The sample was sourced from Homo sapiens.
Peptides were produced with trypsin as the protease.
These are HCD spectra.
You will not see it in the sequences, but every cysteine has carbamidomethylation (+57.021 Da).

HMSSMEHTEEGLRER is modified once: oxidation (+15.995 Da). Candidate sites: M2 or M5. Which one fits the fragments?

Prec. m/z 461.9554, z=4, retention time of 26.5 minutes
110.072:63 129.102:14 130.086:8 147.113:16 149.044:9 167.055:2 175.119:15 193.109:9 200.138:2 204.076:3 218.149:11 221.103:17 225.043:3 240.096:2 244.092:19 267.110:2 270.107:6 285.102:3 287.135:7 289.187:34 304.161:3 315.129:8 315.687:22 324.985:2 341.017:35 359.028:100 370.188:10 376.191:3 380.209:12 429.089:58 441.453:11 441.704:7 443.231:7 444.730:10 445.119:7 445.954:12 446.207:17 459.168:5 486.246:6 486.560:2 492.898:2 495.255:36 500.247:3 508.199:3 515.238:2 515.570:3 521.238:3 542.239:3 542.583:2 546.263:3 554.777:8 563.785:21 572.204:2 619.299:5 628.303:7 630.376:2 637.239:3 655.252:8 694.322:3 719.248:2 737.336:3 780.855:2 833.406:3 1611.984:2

The site is M2, that is, HM(+15.99)SSMEHTEEGLRER. The fragment evidence, b2 at 285.102, b4 at 459.168 and y12^2+ at 737.336, agrees with M2 but not with M5.

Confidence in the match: 99%
Annotated peaks: y1 +R = 175.119, y2 +E = 304.161, y5 +GLR = 630.376, y5^2+ = 315.687, y6^2+ +E = 380.209, y7^2+ +E = 444.730, y8^2+ +T = 495.255, y9^2+ +H = 563.785, y9^3+ = 376.191, y10^2+ +E = 628.303, y12^2+ +SM = 737.336, y13^2+ +S = 780.855, b2 +HM(+15.99) = 285.102, b4 +SS = 459.168, b6 +ME = 719.248, y2-NH3 = 287.135, y3-NH3 = 443.231, y8-H2O^2+ = 486.246, y9-H2O^2+ = 554.777, y10-H2O^2+ = 619.299, b2-CH4SO = 221.103, b6-CH4SO = 655.252, precursor-CH4SO^4+ = 445.954, immonium H = 110.072, precursor-CH4SO^4+ isotope = 446.207